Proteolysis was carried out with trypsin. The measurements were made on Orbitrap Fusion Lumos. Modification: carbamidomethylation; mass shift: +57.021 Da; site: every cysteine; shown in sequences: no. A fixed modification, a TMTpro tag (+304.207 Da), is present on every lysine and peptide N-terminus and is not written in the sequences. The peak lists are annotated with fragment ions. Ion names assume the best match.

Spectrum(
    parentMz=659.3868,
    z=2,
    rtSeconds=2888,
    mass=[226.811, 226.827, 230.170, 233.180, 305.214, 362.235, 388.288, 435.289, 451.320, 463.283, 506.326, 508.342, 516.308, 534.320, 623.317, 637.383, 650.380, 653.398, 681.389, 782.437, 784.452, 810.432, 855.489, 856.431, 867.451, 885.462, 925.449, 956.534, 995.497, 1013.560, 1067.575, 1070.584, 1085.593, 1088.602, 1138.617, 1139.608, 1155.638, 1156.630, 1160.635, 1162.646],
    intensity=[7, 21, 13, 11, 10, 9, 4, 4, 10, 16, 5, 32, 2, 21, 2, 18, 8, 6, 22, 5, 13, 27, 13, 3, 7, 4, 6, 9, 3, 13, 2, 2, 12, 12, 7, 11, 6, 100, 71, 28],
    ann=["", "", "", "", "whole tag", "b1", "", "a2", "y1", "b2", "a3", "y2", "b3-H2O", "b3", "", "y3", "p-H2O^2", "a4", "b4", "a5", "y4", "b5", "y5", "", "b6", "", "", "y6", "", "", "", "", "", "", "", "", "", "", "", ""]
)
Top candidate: GTAFEGK
Probability: 0.99
Molecular formula: C47[13C]14H98N10[15N]4O17; Matched intensity: 41%; Bonds covered: 6 of 6; Residues the ladder does not order: none